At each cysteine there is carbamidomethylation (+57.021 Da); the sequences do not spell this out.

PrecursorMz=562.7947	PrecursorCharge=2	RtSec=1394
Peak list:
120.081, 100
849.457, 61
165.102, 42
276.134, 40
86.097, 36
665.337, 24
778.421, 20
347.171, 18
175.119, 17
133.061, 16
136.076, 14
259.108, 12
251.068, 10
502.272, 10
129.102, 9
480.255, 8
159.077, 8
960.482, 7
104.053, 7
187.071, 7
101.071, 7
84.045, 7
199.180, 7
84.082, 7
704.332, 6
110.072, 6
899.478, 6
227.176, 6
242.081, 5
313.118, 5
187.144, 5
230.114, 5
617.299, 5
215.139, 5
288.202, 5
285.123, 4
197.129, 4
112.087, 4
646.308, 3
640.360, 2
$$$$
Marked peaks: 84.05 [immonium Q-NH3]; 86.10 [immonium L/I]; 101.07 [immonium Q]; 112.09 [immonium R-NH3]; 120.08 [immonium F]; 136.08 [immonium Y]; 175.12 [y1]; 259.11 [b2-NH3]; 276.13 [b2]; 347.17 [b3]; 502.27 [y4]; 665.34 [y5]; 778.42 [y6]; 849.46 [y7]; 960.48 [y8-NH3]
Hits:
- FQALYQQAR | 0.99
Modified residues: none; Formula: C51H77N15O14; Theoretical neutral mass: 1123.5774 Da; Share of listed intensity explained: 66%; Backbone bonds with an ion: 5 of 8; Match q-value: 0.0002; Protein's organism: Myxococcus xanthus; Measured neutral mass: 1123.575 Da

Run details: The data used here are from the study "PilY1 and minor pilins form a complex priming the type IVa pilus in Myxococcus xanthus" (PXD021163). The sample under study is from Myxococcus xanthus DK 1622. Sample details: strain: DK1622 derivative. The peptides result from digestion with trypsin. Analysis was carried out on Q Exactive.